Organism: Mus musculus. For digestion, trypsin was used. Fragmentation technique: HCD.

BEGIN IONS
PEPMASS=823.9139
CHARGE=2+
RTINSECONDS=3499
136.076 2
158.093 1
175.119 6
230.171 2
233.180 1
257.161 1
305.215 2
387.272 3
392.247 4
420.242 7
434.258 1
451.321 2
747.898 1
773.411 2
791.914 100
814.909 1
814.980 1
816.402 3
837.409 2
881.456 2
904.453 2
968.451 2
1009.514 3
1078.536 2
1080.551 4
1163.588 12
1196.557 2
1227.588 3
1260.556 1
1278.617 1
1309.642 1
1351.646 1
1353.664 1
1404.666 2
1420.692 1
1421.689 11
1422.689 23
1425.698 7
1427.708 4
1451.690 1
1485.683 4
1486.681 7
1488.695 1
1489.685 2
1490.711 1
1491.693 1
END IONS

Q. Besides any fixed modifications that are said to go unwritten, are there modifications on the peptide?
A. Yes, the peptide has a TMTpro tag on the N-terminus and oxidation on M2.

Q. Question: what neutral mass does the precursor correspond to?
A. That works out to 1645.813 Da: (m/z − 1.00728) × 2.

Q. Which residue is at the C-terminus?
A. Arginine, i.e. R.

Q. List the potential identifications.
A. [+304.2071]-DM[+15.9949]AGAAMYELVR
Match confidence: 99%
Close rivals: n/a

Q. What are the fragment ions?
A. 136.08 (Y immonium); 158.09 (y1-NH3); 175.12 (y1); 257.16 (y2-NH3); 305.22 (whole tag); 387.27 (y3); 392.25 (a1); 420.24 (b1); 773.41 (b6-CH4SO); 791.91 (parent-CH4SO++); 814.91 (parent-H2O++); 837.41 (b6); 881.46 (y7); 904.45 (b7-CH4SO); 968.45 (b7); 1009.51 (y9); 1080.55 (y10); 1163.59 (y11-CH4SO); 1196.56 (b9-CH4SO); 1227.59 (y11); 1260.56 (b9); 1309.64 (b10-CH4SO)

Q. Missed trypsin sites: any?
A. None were missed.